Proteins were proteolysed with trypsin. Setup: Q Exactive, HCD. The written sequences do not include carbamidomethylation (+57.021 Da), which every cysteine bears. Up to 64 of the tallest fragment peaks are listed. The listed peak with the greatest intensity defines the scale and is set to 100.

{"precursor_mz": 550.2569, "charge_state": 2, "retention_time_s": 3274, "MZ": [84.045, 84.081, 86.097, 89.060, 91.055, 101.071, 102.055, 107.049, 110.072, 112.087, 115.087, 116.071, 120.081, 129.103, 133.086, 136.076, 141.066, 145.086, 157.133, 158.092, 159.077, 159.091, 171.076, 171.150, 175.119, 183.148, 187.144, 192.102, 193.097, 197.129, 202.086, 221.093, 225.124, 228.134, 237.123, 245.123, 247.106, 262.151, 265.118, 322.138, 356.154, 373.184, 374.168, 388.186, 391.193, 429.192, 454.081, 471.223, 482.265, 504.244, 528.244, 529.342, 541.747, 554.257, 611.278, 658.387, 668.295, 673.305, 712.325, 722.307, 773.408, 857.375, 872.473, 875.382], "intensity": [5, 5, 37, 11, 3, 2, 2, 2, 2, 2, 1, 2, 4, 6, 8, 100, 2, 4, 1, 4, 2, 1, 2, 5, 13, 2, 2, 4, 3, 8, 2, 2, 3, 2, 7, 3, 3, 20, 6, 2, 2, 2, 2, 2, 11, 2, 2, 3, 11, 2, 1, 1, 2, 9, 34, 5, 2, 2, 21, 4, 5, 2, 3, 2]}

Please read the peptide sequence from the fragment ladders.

Since the precursor at m/z 550.2569 has charge 2+, its neutral mass is 1098.499 Da.

y ladder, starting at 19.018 for water plus a proton, read from the C-terminus:
y1 175.119: +156.101 = R
y2 262.151: +87.032 = S
y3 391.193: +129.042 = E
y4 554.257: +163.064 = Y
y5 611.278: +57.021 = G
y6 712.325: +101.047 = T
y7 875.382: +163.057 = Y
Remainder from the last y ion to MH+: 224.12 = a gap of unknown composition

b ladder, starting at 1.007 for a proton, read from the N-terminus:
b? 225.124: +224.117 = a gap of unknown composition
b? 388.186: +163.062 = Y

Together the steps give [224.117]YTGYESR, with each open stretch written as its mass.

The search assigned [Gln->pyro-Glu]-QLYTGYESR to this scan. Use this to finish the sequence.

The gap of 224.117 is [Gln->pyro-Glu]-QL, calculated 224.116.
Total: 1098.498 Da calculated, 1098.499 Da from the precursor.

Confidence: almost certain, 99%
Fragment annotation:
* 84.05 = a1
* 86.10 = imm(L/I)
* 101.07 = imm(Q)
* 102.06 = imm(E)
* 112.09 = imm(R-NH3)
* 136.08 = imm(Y)
* 141.07 = TG-H2O internal
* 158.09 = y1-NH3
* 159.08 = TG internal
* 175.12 = y1
* 193.10 = GY-CO internal
* 197.13 = a2
* 221.09 = GY internal
* 225.12 = b2
* 237.12 = YT-CO internal
* 245.12 = y2-NH3
* 247.11 = YT-H2O internal
* 262.15 = y2
* 265.12 = YT internal
* 322.14 = YTG internal
* 373.18 = y3-H2O
* 374.17 = y3-NH3
* 388.19 = b3
* 391.19 = y3
* 429.19 = y7-H2O²⁺
* 471.22 = b4-H2O
* 528.24 = b5-H2O
* 541.75 = parent-NH3²⁺
* 554.26 = y4
* 611.28 = y5
* 712.33 = y6
* 857.38 = y7-H2O
* 875.38 = y7